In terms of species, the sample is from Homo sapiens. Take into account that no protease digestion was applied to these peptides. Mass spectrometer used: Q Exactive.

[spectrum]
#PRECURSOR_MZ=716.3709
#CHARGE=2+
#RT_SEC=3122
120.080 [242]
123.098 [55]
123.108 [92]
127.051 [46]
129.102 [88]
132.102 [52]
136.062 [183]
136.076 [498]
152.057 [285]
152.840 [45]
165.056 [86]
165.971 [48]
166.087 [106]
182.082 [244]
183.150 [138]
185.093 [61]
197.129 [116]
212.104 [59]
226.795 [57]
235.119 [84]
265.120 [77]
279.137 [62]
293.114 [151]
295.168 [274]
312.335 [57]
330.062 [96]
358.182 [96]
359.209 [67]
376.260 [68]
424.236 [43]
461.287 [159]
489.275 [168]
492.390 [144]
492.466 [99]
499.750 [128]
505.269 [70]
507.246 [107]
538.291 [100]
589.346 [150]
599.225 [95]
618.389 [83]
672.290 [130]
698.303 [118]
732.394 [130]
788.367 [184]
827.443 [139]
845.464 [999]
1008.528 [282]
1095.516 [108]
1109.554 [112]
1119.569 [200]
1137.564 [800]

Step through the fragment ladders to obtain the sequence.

The neutral mass of the precursor (m/z 716.3709, 2+) is 1430.727 Da.

Here is the b series, read from the N-terminus and starting from a proton (1.007):
b2 235.119: +234.112 = a gap that could be A + Y, or F + S, or H + P
b4 461.287: +226.168 = possibly L/I + L/I
b5 589.346: +128.059 = Q
b7 845.464: +256.118 = possibly Q + Q
b8 1008.528: +163.064 = Y
b9 1137.564: +129.036 = E
MH+ minus water minus the last b ion: 276.16 = a gap that could be L/I + Y

Partial sequence: <gap 234.112><gap 226.168>Q<gap 256.118>YE<gap 276.16>.

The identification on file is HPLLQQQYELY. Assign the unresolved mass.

- HP: calculated 234.112, observed 234.112
- LL: calculated 226.168, observed 226.168
- QQ: calculated 256.117, observed 256.118
- LY: calculated 276.147, observed 276.16
Whole peptide: calculated 1430.719 Da, measured 1430.727.

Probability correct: 99%
Identified fragments: 845.464 (b7), 1137.564 (b9), 136.076 (imm(Y)), 1008.528 (b8), 295.168 (y2), 182.082 (y1), 1119.569 (b9-H2O), 461.287 (b4), 293.114 (int(YE)), 589.346 (b5), 827.443 (b7-H2O), 698.303 (y5-NH3), 235.119 (b2), 265.120 (int(YE-CO)), 359.209 (b6^2)